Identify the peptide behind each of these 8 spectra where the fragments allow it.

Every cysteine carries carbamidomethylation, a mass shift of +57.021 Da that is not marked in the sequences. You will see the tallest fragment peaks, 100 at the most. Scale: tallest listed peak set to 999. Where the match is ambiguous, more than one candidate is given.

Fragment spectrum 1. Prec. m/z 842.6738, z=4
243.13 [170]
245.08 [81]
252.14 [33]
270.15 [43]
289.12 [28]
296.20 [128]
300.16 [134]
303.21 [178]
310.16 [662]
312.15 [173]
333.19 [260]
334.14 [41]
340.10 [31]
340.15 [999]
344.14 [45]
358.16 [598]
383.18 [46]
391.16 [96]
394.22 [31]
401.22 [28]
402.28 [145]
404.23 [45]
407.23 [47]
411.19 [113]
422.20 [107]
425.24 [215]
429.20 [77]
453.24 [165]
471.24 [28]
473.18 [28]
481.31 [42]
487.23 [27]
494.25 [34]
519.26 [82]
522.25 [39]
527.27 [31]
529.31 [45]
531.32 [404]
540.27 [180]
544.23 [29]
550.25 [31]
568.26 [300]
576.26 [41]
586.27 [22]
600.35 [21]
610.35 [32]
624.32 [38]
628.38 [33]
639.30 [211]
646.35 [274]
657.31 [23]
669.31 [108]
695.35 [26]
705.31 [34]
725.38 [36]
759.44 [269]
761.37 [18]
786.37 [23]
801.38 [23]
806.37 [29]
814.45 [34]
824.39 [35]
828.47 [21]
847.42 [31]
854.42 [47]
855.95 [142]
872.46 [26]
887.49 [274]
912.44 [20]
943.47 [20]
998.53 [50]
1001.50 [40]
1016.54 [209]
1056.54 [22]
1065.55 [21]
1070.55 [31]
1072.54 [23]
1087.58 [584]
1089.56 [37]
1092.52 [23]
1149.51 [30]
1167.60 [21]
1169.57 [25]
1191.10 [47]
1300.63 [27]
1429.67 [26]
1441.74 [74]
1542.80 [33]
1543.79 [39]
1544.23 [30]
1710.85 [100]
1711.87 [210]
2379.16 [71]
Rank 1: EVELDAFGKPVVEDEPATK(+226.08)AEQLDEVKR [good, 90%]
Modified residues: biotinylation on K19 | Calculated monoisotopic mass: 3366.6653 Da | Share of listed intensity explained: 70% | Order not shown by the fragments: E1-E3, F7-E15, P16-A17, K27-R28
Peak identities: 303.21 is y2+, 402.28 is y3+, 531.32 is y4+, 646.35 is y5+, 759.44 is y6+, 887.49 is y7+, 1016.54 is y8+, 1087.58 is y9+, 1441.74 is y10+, 1542.80 is y11+, 855.95 is y13++, 358.16 is b3+, 471.24 is b4+, 586.27 is b5+, 657.31 is b6+, 998.53 is y8-H2O+, 1070.55 is y9-NH3+, 340.15 is b3-H2O+, 453.24 is b4-H2O+, 568.26 is b5-H2O+, 639.30 is b6-H2O+, 786.37 is b7-H2O+, 1167.60 is b11-H2O+, 243.13 is EL internal, 245.08 is ED internal, 252.14 is PAT-H2O internal, 270.15 is PAT internal, 296.20 is PVV internal, 300.16 is LDA internal, 333.19 is FGK internal, 334.14 is DAF internal, 344.14 is VED internal, 391.16 is DAFG internal, 404.23 is AFGK internal, 425.24 is PVVE internal, 429.20 is ELDA internal, 527.27 is ATK(+226.08) internal, 540.27 is PVVED internal, 624.32 is PATK(+226.08) internal, 669.31 is PVVEDE internal, 824.39 is PATK(+226.08)AE internal

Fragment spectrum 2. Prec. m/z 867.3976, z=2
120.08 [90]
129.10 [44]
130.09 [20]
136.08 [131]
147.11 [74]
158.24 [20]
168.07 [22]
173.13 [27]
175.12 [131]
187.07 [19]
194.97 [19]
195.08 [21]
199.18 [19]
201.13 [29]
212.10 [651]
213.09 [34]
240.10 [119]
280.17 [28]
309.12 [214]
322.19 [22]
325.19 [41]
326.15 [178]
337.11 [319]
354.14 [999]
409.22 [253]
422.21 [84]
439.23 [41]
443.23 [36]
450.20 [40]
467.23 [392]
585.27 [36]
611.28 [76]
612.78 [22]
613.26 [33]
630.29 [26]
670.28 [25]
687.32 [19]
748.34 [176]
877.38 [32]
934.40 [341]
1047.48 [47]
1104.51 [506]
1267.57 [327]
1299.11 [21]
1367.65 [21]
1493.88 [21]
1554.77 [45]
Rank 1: (+27.99)-NPNLYGLGEHSDSFR [fair, 65%]; else anything else [speculative, 35%]
Peak identities: 175.12 is y1+, 322.19 is y2+, 409.22 is y3+, 611.28 is y5+, 748.34 is y6+, 877.38 is y7+, 934.40 is y8+, 1047.48 is y9+, 1104.51 is y10+, 1267.57 is y11+, 240.10 is b2+, 354.14 is b3+, 467.23 is b4+, 630.29 is b5+, 687.32 is b6+, 337.11 is b3-NH3+, 450.20 is b4-NH3+, 613.26 is b5-NH3+, 670.28 is b6-NH3+, 212.10 is a2+, 326.15 is a3+, 439.23 is a4+, 187.07 is GE internal, 325.19 is PNL internal, 120.08 is immonium F, 136.08 is immonium Y

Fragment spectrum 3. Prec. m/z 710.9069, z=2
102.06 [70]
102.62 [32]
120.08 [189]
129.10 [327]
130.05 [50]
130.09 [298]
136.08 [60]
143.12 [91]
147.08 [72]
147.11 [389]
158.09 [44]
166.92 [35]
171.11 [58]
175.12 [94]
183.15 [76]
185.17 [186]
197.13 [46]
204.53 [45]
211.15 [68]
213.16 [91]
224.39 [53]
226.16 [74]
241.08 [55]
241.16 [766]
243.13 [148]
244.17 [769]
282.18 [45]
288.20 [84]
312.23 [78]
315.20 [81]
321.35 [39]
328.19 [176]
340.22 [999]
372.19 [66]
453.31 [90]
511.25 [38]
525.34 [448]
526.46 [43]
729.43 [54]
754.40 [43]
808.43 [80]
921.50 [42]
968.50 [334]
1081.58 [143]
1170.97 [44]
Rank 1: (+27.99)-VIVIDVNDPLAPK [good, 90%]
Modified residues: formylation on the N-terminus | Calculated monoisotopic mass: 1419.7973 Da | Share of listed intensity explained: 74% | Order not shown by the fragments: V1-I2, D5-D8, P9-L10
Peak identities: 147.11 is y1+, 244.17 is y2+, 315.20 is y3+, 525.34 is y5+, 968.50 is y9+, 1081.58 is y10+, 241.16 is b2+, 340.22 is b3+, 453.31 is b4+, 129.10 is y1-H2O+, 130.09 is y1-NH3+, 226.16 is y2-H2O+, 213.16 is a2+, 312.23 is a3+, 183.15 is PL-CO internal, 211.15 is PL internal, 282.18 is PLA internal, 328.19 is VID internal

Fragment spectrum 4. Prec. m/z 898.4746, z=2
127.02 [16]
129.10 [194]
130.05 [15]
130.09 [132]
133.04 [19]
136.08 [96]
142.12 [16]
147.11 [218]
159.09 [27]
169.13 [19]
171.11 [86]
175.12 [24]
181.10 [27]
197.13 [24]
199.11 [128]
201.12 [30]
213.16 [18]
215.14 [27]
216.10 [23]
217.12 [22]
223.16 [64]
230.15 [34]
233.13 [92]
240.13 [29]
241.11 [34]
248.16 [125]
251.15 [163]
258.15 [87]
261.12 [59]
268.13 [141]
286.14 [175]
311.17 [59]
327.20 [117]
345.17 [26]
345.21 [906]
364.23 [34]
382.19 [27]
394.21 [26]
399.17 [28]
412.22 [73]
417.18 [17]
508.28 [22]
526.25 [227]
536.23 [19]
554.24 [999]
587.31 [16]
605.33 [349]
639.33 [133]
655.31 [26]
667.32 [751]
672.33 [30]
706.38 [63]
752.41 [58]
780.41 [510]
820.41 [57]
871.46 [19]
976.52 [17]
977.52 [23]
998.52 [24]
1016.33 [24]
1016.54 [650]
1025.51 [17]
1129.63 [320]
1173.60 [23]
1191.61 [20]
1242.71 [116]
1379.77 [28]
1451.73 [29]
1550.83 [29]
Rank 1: (+27.99)-IGSMHLLPVNTPYPTK [good, 85%]; else anything else [speculative, 15%]
Modified residues: formylation on the N-terminus | Calculated monoisotopic mass: 1794.9338 Da | Share of listed intensity explained: 94% | Order not shown by the fragments: I1-G2, P8-V9
Peak identities: 147.11 is y1+, 248.16 is y2+, 345.21 is y3+, 508.28 is y4+, 605.33 is y5+, 706.38 is y6+, 820.41 is y7+, 1016.54 is y9+, 1129.63 is y10+, 1242.71 is y11+, 1379.77 is y12+, 199.11 is b2+, 286.14 is b3+, 417.18 is b4+, 554.24 is b5+, 667.32 is b6+, 780.41 is b7+, 976.52 is b9+, 1191.61 is b11+, 1451.73 is b13+, 129.10 is y1-H2O+, 130.09 is y1-NH3+, 230.15 is y2-H2O+, 327.20 is y3-H2O+, 587.31 is y5-H2O+, 998.52 is y9-H2O+, 181.10 is b2-H2O+, 268.13 is b3-H2O+, 399.17 is b4-H2O+, 536.23 is b5-H2O+, 1173.60 is b11-H2O+, 171.11 is a2+, 258.15 is a3+, 526.25 is a5+, 639.33 is a6+, 169.13 is PV-CO internal, 197.13 is PV internal, 216.10 is NT internal, 223.16 is HL-CO internal, 233.13 is PY-CO internal, 251.15 is HL internal, 261.12 is PY internal, 311.17 is PVN internal, 364.23 is HLL internal, 382.19 is MHL internal, 412.22 is PVNT internal, 672.33 is PVNTPY internal, 136.08 is immonium Y

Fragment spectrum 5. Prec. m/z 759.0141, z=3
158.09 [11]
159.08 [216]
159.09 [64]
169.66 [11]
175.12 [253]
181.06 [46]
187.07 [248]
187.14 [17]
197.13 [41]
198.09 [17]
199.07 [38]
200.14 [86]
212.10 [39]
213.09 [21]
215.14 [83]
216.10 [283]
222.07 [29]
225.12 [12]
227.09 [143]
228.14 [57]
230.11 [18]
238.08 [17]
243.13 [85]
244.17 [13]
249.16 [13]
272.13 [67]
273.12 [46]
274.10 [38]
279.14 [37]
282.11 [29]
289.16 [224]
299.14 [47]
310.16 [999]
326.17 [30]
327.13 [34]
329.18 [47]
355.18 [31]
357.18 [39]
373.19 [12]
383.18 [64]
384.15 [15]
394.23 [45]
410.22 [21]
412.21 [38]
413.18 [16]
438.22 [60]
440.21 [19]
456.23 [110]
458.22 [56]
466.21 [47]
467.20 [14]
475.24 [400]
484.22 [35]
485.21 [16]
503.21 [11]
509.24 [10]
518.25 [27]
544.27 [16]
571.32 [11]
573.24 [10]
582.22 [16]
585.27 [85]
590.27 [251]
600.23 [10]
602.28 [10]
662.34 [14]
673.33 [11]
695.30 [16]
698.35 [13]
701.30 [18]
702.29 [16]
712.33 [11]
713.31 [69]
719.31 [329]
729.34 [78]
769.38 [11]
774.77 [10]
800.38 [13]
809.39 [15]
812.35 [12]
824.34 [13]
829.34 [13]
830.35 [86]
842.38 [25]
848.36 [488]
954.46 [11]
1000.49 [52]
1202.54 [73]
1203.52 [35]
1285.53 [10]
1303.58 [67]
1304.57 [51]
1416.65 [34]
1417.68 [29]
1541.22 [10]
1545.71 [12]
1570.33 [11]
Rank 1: GESQTNIEITK(+226.08)EEDWNR [good, 90%]
Modified residues: biotinylation on K11 | Calculated monoisotopic mass: 2274.0223 Da | Share of listed intensity explained: 63% | Order not shown by the fragments: G1-E2, Q4-T5, N6-I7
Peak identities: 175.12 is y1+, 289.16 is y2+, 475.24 is y3+, 590.27 is y4+, 719.31 is y5+, 848.36 is y6+, 1202.54 is y7+, 1303.58 is y8+, 1416.65 is y9+, 1545.71 is y10+, 187.07 is b2+, 274.10 is b3+, 503.21 is b5+, 158.09 is y1-NH3+, 272.13 is y2-NH3+, 573.24 is y4-NH3+, 701.30 is y5-H2O+, 702.29 is y5-NH3+, 830.35 is y6-H2O+, 384.15 is b4-H2O+, 712.33 is b7-H2O+, 713.31 is b7-NH3+, 954.46 is b9-H2O+, 159.08 is a2+, 187.14 is IT-CO internal, 197.13 is IT-H2O internal, 198.09 is SQ-H2O internal, 200.14 is NI-CO internal, 212.10 is QT-H2O internal, 215.14 is IT internal, 216.10 is SQ internal, 225.12 is IE-H2O internal, 228.14 is NI internal, 230.11 is QT internal, 243.13 is IE internal, 329.18 is TNI internal, 357.18 is NIE internal, 438.22 is TK(+226.08)-H2O internal, 456.23 is TK(+226.08) internal, 466.21 is K(+226.08)E-H2O internal, 484.22 is K(+226.08)E internal, 585.27 is TK(+226.08)E internal, 159.09 is immonium W

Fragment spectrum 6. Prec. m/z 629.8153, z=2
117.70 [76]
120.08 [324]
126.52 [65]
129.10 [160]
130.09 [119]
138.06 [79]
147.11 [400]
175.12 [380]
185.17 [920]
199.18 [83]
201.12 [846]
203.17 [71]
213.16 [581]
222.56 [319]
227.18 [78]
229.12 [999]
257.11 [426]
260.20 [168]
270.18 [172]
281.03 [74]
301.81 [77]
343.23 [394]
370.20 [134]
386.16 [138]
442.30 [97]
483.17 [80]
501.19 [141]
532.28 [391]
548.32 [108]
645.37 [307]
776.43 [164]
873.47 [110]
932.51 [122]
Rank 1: (+27.99)-EVEDLLTQQR [good, 85%]; else anything else [speculative, 15%]
Modified residues: formylation on the N-terminus | Calculated monoisotopic mass: 1257.6201 Da | Share of listed intensity explained: 35% | Order not shown by the fragments: E1-V2, T7-Q9
Peak identities: 175.12 is y1+, 532.28 is y4+, 645.37 is y5+, 873.47 is y7+, 257.11 is b2+, 386.16 is b3+, 501.19 is b4+, 483.17 is b4-H2O+, 229.12 is a2+

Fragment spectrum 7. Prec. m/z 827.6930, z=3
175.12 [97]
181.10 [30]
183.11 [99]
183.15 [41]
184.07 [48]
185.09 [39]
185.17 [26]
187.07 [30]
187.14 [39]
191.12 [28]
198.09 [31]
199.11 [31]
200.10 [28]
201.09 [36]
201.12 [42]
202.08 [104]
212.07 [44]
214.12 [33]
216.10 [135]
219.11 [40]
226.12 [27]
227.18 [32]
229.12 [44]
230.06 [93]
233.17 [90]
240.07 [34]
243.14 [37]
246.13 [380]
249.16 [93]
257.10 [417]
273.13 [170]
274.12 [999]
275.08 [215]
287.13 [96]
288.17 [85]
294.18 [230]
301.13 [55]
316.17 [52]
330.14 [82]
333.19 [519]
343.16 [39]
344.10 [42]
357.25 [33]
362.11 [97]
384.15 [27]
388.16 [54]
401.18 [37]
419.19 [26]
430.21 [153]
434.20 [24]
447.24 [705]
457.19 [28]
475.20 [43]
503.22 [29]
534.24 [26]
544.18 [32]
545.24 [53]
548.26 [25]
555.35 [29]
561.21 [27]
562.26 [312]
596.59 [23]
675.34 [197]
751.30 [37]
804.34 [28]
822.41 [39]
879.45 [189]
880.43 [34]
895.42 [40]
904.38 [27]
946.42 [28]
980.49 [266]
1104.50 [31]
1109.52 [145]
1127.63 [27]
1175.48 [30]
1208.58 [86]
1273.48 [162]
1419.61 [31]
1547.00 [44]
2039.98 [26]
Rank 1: LCNSQAFIEGDVETGFIDNWK with a calcium ion in place of two protons (+37.947 Da); the site is not settled [good, 90%]
Peak identities: 333.19 is y2+, 447.24 is y3+, 562.26 is y4+, 675.34 is y5+, 822.41 is y6+, 879.45 is y7+, 980.49 is y8+, 1109.52 is y9+, 1208.58 is y10+, 904.38 is y15++, 1104.50 is y19++, 274.12 is b2+, 388.16 is b3+, 475.20 is b4+, 1273.48 is b11+, 316.17 is y2-NH3+, 430.21 is y3-NH3+, 545.24 is y4-NH3+, 1175.48 is y20-H2O++, 457.19 is b4-H2O+, 804.34 is b7-NH3+, 246.13 is a2+, 184.07 is NS-H2O internal, 191.12 is AF-CO internal, 198.09 is SQ-H2O internal, 200.10 is QA internal, 201.12 is VE-CO internal, 202.08 is NS internal, 216.10 is SQ internal, 219.11 is AF internal, 229.12 is VE internal, 273.13 is NW-CO internal, 275.08 is CN internal, 287.13 is SQA internal, 301.13 is NW internal, 330.14 is NSQ internal, 343.16 is IDN internal, 344.10 is CNS-H2O internal, 362.11 is CNS internal, 401.18 is NSQA internal, 434.20 is SQAF internal

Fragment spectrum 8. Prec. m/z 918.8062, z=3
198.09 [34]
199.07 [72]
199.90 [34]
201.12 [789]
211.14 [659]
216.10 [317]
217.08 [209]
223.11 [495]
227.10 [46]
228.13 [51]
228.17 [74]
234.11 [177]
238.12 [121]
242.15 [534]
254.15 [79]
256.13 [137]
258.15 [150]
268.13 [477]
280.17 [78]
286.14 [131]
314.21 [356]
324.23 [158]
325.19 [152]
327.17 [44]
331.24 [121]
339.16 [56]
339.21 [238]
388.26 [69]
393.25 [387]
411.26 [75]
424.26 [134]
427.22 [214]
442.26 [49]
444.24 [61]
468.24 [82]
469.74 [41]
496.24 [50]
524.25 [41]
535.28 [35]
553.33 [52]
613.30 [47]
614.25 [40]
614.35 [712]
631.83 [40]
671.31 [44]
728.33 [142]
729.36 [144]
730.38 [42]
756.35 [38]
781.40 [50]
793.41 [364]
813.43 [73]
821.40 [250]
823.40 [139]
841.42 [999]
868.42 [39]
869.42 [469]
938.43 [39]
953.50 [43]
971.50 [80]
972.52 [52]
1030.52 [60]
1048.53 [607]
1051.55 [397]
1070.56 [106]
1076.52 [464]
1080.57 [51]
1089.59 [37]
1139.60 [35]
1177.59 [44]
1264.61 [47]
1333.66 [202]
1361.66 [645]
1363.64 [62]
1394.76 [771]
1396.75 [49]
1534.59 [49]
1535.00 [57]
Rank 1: LGHSEFGLPILSAAPS(+27.99)TPGTPVESSFK [speculative, 20%]; else LGHSEFGLPILSAAPST(+27.99)PGTPVESSFK [speculative, 10%]; else anything else [fair, 70%]
Peak identities (first sequence): 468.24 is y4+, 793.41 is y7+, 1048.53 is y10+, 1264.61 is y12+, 1361.66 is y13+, 524.25 is b5+, 671.31 is b6+, 728.33 is b7+, 841.42 is b8+, 469.74 is b9++, 1051.55 is b10+, 1030.52 is y10-H2O+, 823.40 is b8-H2O+, 1070.56 is b22-H2O++, 813.43 is a8+, 238.12 is TPG-H2O internal, 256.13 is TPG internal, 314.21 is ILS internal, 324.23 is LPI internal, 327.17 is SAAP internal, 411.26 is PILS internal, 427.22 is TPVE internal

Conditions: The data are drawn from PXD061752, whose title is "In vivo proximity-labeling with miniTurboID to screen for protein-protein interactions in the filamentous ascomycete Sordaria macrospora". organism=Sordaria macrospora. Cleavage enzyme: trypsin. Instrument for these spectra: Q Exactive HF. The software merged each recognised isotope cluster into one peak at charge 1.